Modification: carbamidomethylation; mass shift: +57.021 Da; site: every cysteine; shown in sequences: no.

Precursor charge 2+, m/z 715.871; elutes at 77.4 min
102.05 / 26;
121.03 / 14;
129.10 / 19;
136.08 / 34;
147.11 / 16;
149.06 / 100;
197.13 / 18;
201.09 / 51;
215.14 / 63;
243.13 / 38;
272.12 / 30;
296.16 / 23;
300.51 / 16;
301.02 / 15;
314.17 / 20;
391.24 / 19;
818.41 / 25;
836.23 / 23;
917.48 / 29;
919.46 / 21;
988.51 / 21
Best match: ELAEAVDALEAATK [probable]
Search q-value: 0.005; Protein match: Uncharacterized protein (NITMOv2_1180, A0A0K2G9G2); Position in protein: 89-102; Measured neutral mass: 1429.727 Da; Order not shown by the fragments: E1-L2, D7-T13
Interpreted peaks: 102.05 = a(1), 129.10 = y(1)-H2O, 147.11 = y(1), 215.14 = a(2), 243.13 = b(2), 272.12 = int AEA, 296.16 = b(3)-H2O, 314.17 = b(3), 818.41 = y(8), 917.48 = y(9), 988.51 = y(10)

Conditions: The sample is from Nitrospira moscoviensis. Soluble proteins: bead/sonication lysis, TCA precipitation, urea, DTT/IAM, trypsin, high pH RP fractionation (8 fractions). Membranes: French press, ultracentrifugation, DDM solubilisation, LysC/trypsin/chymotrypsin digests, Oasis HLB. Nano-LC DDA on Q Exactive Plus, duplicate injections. Sample conditions: run type: fraction series; strain: M-1; genome: NZ_CP011801.1; material: cells; medium: NOB mineral salts medium with nitrite; setting: membrane bioreactor, steady state; extract: soluble protein fraction, high pH reversed-phase fractionated; fraction: high pH fraction 3. Digestion of the proteins employed trypsin.